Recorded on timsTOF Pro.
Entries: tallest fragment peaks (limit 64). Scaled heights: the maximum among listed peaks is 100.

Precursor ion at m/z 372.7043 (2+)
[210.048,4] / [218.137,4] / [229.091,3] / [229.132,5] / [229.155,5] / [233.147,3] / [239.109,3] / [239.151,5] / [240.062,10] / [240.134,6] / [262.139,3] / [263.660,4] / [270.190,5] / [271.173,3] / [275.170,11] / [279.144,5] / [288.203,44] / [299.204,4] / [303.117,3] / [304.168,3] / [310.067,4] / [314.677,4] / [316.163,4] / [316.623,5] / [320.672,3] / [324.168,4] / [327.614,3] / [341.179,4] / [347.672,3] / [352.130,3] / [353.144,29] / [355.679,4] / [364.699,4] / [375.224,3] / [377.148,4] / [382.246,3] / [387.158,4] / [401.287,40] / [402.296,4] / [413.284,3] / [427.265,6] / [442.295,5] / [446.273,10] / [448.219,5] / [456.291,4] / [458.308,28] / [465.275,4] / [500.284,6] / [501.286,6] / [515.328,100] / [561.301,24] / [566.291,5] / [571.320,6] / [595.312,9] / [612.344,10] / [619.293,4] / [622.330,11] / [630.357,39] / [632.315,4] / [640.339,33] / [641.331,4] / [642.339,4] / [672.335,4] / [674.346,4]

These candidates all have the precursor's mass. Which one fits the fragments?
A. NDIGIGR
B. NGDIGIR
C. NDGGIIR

C. The counts of b and y ions that match are 2 for A, 3 for B and 5 for C.

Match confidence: near certain, 99%
Fragment annotation:
mz,ion
515.328,y5
288.203,y2
401.287,y3
630.357,y6
458.308,y4
612.344,y6-H2O
271.173,y2-NH3